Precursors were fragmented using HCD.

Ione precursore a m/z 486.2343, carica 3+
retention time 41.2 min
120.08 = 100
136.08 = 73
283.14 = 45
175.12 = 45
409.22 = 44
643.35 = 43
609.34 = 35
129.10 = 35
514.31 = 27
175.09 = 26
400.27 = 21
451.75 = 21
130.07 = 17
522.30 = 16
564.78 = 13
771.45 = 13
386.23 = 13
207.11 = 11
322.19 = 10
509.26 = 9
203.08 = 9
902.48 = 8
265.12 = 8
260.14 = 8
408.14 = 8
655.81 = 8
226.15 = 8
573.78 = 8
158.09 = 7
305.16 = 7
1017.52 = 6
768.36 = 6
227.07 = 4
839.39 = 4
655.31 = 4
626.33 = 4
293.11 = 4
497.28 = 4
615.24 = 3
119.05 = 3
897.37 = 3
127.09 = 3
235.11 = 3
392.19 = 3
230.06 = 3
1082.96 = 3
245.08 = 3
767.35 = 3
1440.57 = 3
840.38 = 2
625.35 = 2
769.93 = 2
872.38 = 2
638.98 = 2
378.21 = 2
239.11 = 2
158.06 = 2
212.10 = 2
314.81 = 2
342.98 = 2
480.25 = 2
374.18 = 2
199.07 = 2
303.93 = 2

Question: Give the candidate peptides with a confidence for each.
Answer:
#1 FYEDMKENPKR - 99%

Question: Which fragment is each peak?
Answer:
175.12,y1
400.27,y3
514.31,y4
643.35,y5
771.45,y6
386.23,y6++
902.48,y7
451.75,y7++
509.26,y8++
573.78,y9++
655.31,y10++
158.09,y1-NH3
497.28,y4-NH3
625.35,y5-H2O
626.33,y5-NH3
564.78,y9-H2O++
283.14,a2
212.10,NP internal
226.15,PK internal
227.07,ED-H2O internal
245.08,ED internal
260.14,MK internal
265.12,YE-CO internal
293.11,YE internal
408.14,YED internal
120.08,immonium F
136.08,immonium Y

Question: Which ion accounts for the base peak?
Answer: The m/z 120.08 peak is immonium F, meaning the immonium ion of phenylalanine.

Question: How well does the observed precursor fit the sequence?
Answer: The error is -0.4 ppm, given a calculated m/z of 486.2345.

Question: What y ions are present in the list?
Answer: y1, y3, y4, y5, y6, y7, y8, y9 and y10.

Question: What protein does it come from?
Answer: Sulfotransferase 1A1 (SULT1A1, P50225), residues 192 to 202; the same sequence is also encoded elsewhere (other genes: 3).